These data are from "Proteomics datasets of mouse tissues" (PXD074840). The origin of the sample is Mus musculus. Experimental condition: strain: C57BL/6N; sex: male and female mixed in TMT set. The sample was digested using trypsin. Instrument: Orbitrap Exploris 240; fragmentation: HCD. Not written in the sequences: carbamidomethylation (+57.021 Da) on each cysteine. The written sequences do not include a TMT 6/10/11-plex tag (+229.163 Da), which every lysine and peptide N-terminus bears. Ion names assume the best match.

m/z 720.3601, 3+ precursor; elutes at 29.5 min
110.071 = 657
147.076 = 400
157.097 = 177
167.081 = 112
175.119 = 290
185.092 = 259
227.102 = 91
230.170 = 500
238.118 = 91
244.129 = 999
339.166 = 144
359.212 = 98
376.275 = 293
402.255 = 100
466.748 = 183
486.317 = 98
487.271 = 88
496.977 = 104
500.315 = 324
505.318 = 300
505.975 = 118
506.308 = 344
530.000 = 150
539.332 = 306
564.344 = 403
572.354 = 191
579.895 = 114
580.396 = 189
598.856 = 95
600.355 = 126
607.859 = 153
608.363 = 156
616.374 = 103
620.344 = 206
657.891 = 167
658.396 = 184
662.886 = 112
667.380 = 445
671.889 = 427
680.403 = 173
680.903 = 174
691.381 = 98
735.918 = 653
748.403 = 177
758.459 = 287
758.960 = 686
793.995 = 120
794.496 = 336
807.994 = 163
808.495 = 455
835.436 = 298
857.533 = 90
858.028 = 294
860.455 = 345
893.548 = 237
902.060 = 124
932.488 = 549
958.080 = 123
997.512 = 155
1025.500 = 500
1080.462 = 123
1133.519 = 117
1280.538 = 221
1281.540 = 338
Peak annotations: y1 +R (175.12), y9 (1025.50), b4 (658.40), b6 +SD (860.46), b7 +H (997.51), imm(H) (110.07), cleaved tag (230.17)
ID: SLLDSDHHPSEIAESHR (0.90)
Modifications: only the fixed ones | Elemental formula: C88[13C]4H144N27[15N]O32 | Calculated monoisotopic mass: 2158.0606 Da | Error: -1.0 ppm | Bonds covered: 5 of 16 | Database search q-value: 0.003 | From protein: Histidine ammonia-lyase (Hal, P35492) | Protein's organism: Mus musculus | Observed mass: 2158.058 Da